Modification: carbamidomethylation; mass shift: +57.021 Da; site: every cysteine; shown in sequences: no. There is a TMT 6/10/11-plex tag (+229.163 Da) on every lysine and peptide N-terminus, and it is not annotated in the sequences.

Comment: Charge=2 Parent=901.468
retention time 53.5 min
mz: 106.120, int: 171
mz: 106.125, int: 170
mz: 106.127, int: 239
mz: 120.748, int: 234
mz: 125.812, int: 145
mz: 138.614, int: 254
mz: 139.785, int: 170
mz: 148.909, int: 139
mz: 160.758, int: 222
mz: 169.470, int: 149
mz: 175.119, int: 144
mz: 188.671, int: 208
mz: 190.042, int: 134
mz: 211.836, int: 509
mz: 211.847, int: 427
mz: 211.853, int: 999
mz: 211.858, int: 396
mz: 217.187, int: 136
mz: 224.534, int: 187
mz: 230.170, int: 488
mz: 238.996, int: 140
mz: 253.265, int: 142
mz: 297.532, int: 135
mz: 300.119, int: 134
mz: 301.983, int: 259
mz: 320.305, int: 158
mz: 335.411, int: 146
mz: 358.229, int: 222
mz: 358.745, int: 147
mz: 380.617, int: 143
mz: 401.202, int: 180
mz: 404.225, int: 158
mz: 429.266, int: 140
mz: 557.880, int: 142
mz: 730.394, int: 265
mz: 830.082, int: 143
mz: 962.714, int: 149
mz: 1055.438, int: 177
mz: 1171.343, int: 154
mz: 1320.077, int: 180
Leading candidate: QAATEVAAQPSDATGR (90%)
Modified residues: only the fixed ones | Chemical formula: C71[13C]4H125N22[15N]O28 | Calculated monoisotopic mass: 1800.9169 Da | Intensity explained: 16% | Measured neutral mass: 1800.921 Da
Peak assignments: [(230.17, "tag ion"), (730.39, "b5+"), (358.23, "b1+"), (404.23, "y4+"), (175.12, "y1+"), (429.27, "b2+")]

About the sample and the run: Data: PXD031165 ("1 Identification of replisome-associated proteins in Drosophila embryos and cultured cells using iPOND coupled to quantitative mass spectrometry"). This sample is of Drosophila melanogaster origin. Sample details: material: whole embryos; time: 3-5 h after egg laying (post-MZT); extract: iPOND streptavidin pull-down of EdU-labelled nascent chromatin; multiplexed conditions: EdU pulse and thymidine chase replicates. Digestion of the proteins employed trypsin. Peptide fragmentation: HCD.